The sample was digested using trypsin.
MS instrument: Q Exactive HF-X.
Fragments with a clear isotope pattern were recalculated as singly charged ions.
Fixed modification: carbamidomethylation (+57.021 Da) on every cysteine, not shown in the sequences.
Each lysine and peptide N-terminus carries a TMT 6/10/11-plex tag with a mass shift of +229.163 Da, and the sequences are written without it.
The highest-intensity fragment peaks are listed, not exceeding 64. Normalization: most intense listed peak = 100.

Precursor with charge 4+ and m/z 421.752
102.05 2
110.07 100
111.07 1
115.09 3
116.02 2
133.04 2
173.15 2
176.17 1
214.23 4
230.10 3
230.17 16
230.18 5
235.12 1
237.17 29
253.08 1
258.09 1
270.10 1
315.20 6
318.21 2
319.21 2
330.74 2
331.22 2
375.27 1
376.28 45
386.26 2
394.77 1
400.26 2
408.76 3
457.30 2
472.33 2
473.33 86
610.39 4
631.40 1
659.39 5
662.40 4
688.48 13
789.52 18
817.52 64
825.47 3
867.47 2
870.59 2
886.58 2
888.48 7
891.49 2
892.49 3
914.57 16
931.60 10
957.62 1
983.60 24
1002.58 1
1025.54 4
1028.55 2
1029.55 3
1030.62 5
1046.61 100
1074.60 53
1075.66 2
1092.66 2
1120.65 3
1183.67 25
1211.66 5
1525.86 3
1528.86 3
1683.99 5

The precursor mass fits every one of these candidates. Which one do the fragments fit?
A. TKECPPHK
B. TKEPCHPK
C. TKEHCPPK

The answer is B. Compare the matched b and y ions: 7 for A, 11 for B and 8 for C.

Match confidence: secure
Explained peaks:
| m/z | ion |
|---|---|
| 102.05 | Imm-E |
| 110.07 | Imm-H |
| 133.04 | Imm-C(cam) |
| 230.10 | PC-28 internal |
| 230.17 | cleaved tag |
| 235.12 | HP internal |
| 237.17 | y2^2 |
| 258.09 | PC internal |
| 331.22 | b1 |
| 376.28 | y1 |
| 400.26 | b3-18^2 |
| 473.33 | y2 |
| 610.39 | y3 |
| 688.48 | b2 |
| 789.52 | a3 |
| 817.52 | b3 |
| 867.47 | y5 |
| 886.58 | a4 |
| 914.57 | b4 |
| 1046.61 | a5 |
| 1074.60 | b5 |
| 1183.67 | a6 |
| 1211.66 | b6 |
| 1683.99 | parent |